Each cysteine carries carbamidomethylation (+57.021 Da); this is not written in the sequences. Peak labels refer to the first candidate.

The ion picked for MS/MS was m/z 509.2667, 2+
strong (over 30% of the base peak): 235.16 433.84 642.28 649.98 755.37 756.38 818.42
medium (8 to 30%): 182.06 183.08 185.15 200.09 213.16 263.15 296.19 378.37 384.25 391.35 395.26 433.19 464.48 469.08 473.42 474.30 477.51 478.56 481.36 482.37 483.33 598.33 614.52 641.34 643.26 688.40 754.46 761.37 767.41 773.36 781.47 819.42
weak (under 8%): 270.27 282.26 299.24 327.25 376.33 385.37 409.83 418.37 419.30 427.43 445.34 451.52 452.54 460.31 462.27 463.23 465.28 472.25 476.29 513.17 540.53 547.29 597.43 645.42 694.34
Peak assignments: [(185.15, "y1+"), (384.25, "y3+"), (513.17, "y4+"), (642.28, "y5+"), (755.37, "y6+"), (378.37, "y6++"), (263.15, "b2+"), (376.33, "b3+"), (296.19, "y2-NH3+"), (235.16, "a2+"), (643.26, "y5+ iso1"), (756.38, "y6+ iso1")]
Likeliest peptide: YVLEEAQR[+10.0083]
How sure: 99%
Also possible: none
Chemical formula: C38[13C]6H70N8[15N]4O15
Calculated mass: 1016.5166 Da
Precursor error: +2.2 ppm
Matched intensity: 34%
Organism: Homo sapiens
Neutral mass: 1016.519 Da
Order taken from the database: Y1-V2, A6-Q7

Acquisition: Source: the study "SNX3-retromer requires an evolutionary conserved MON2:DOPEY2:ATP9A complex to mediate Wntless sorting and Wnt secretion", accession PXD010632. organism=Homo sapiens. The sample: strain: RPE-1; material: cell lysate; extract: GFP nanotrap immunoprecipitation; silac channels: GFP (light), GFP-SNX3 (medium), GFP-SNX12 (heavy). Digestion enzyme: trypsin. Instrument: LTQ Orbitrap Velos, CID. The fragment scans are low resolution (about ±0.5 m/z).